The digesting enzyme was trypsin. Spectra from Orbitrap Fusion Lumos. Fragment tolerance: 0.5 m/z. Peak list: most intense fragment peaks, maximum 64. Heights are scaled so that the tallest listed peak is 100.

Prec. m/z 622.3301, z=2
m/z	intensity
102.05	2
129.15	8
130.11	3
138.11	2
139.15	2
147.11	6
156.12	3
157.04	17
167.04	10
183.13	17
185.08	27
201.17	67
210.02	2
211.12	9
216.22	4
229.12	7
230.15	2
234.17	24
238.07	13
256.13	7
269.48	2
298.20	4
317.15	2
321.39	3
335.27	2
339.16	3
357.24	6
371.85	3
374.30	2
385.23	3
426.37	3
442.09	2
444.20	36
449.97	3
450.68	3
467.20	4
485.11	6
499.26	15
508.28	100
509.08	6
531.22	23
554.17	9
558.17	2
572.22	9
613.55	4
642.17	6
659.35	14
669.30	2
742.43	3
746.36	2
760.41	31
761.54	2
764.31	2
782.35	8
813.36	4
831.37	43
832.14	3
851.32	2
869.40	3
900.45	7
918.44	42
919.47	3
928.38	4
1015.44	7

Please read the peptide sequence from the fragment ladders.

Precursor: m/z 622.3301; charge: 2+; neutral mass: 1242.646 Da.

y series, read from the C-terminus, beginning at water plus a proton (19.018):
y1 147.11: +128.09 = K/Q
y2 234.17: +87.06 = S
y4 444.20: +210.03 = a gap that could be L/I + P
y5 531.22: +87.02 = S
y6 659.35: +128.13 = K/Q
y7 760.41: +101.06 = T
y8 831.37: +70.96 = A
y9 918.44: +87.07 = S
y10 1015.44: +97.00 = P
Step from the last y ion to MH+: 228.21 = a gap that could be D + L/I, or E + V, or M + P, or N + N

These singly charged ions give only part of the sequence: [228.21 Da]PSAT(K/Q)S[210.03 Da]S(K/Q).

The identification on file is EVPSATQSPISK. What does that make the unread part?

EV accounts for the 228.21 gap (calc. 228.111).
PI accounts for the 210.03 gap (calc. 210.137).
Total: 1242.646 Da calculated, 1242.646 Da from the precursor.

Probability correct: 99%
Fragment ions:
147.11  y1
234.17  y2
444.20  y4
531.22  y5
659.35  y6
760.41  y7
831.37  y8
918.44  y9
1015.44  y10
508.28  y10^2
229.12  b2
129.15  y1-H2O
742.43  y7-H2O
813.36  y8-H2O
900.45  y9-H2O
499.26  y10-H2O^2
211.12  b2-H2O
467.20  b5-NH3
782.35  b8-H2O
102.05  a1
201.17  a2
298.20  a3
385.23  a4
869.40  a9
761.54  y7+i
919.47  y9+i